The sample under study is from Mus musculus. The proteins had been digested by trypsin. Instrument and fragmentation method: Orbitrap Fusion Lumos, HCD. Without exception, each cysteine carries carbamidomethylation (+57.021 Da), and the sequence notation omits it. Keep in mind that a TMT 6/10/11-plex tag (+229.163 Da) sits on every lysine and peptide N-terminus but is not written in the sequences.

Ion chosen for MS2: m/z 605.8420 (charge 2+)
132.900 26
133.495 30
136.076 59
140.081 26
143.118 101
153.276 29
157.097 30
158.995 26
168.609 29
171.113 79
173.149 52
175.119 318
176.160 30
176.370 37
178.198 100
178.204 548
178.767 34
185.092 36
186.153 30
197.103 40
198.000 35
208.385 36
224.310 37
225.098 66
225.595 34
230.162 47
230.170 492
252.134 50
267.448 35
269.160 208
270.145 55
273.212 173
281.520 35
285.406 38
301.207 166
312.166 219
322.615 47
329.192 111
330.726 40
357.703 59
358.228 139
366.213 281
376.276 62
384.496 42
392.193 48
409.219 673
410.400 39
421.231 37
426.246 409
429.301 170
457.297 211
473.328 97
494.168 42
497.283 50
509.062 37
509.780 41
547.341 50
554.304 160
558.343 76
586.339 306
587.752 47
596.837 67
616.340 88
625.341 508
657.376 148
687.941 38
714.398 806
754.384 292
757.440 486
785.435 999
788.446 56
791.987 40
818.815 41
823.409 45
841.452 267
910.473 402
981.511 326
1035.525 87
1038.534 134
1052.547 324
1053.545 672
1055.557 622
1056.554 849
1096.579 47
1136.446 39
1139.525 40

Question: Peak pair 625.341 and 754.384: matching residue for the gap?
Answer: The residue matching the gap of 129.043 is glutamate (E), residue mass 129.043.

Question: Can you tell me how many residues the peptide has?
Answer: The peptide is 11 residues long.

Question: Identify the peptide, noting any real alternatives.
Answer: {"AGVEAGAPPGR": "confident, 99%"}

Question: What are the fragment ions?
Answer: GV internal (157.097), y1 (175.119), whole tag (230.170), PPG internal (252.134), a1 (273.212), b1 (301.207), y3-NH3 (312.166), y3 (329.192), b2 (358.228), y4-NH3 (409.219), y4 (426.246), a3 (429.301), b3 (457.297), y5 (497.283), y6 (554.304), a4 (558.343), b4 (586.339), prec-H2O^2 (596.837), y7 (625.341), b5 (657.376), b6 (714.398), y8 (754.384), a7 (757.440), b7 (785.435), y10 (910.473)

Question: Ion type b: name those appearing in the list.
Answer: b1, b2, b3, b4, b5, b6 and b7.

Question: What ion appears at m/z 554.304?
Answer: Ion: y6. m/z: 554.304. Corresponds to the last 6 residues (GAPPGR), charge 1+.

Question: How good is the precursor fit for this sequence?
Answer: Against the calculated m/z of 605.8407, the error is +2.1 ppm.

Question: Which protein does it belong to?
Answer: Proton-coupled zinc antiporter SLC30A1 (Slc30a1, Q60738), residues 167 to 177.